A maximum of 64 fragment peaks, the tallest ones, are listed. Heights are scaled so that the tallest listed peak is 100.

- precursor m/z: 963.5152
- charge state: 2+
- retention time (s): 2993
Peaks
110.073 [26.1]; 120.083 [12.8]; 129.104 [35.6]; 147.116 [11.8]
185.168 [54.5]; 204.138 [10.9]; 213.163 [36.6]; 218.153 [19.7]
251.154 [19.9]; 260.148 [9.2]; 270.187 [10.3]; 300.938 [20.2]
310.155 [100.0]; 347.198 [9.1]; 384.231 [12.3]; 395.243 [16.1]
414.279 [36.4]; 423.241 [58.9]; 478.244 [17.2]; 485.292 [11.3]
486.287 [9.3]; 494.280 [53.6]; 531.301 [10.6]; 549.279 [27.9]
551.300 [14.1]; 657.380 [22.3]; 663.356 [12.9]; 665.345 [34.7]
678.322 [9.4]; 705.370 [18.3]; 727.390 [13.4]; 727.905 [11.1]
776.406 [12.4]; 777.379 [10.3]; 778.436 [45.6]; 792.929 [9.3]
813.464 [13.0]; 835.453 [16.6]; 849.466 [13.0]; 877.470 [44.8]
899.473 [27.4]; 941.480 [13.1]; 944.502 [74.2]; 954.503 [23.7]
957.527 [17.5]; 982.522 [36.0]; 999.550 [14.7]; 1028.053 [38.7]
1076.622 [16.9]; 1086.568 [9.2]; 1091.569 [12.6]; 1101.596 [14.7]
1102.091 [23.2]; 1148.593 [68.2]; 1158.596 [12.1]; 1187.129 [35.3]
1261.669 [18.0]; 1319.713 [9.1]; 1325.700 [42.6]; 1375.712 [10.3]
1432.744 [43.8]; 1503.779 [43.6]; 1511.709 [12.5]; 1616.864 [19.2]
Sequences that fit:
#1 TAHLAGNIGFPAAGVAMEAK	99%
Modified residues: none
Molecular formula: C85H136N24O25S
Theoretical neutral mass: 1924.9829 Da
Bonds covered: 16 of 19
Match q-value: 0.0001
Source protein: UDP-N-acetylmuramoylalanine--D-glutamate ligase (murD, A0A1D2LHU6)
Species: Brochothrix thermosphacta
Identified fragments: 147.116 y1 | 218.153 y2 | 347.198 y3 | 478.244 y4 | 549.279 y5 | 705.370 y7 | 776.406 y8 | 944.502 y10 | 1091.569 y11 | 1148.593 y12 | 1261.669 y13 | 1375.712 y14 | 1432.744 y15 | 1503.779 y16 | 1616.864 y17 | 877.470 y18^2 | 310.155 b3 | 423.241 b4 | 494.280 b5 | 551.300 b6 | 665.345 b7 | 778.436 b8 | 835.453 b9 | 982.522 b10 | 129.104 y1-18 | 395.243 a4 | 954.503 precursor-18^2 | 251.154 int(HL) | 110.073 imm(H) | 120.083 imm(F)

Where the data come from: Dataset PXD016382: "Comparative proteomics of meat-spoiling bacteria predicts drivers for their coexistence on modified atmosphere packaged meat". The sample: material: bacterial cells; medium: meat simulation medium; time: exponential growth phase. For digestion, trypsin was used. Data were collected with HCD fragmentation on Q Exactive HF-X.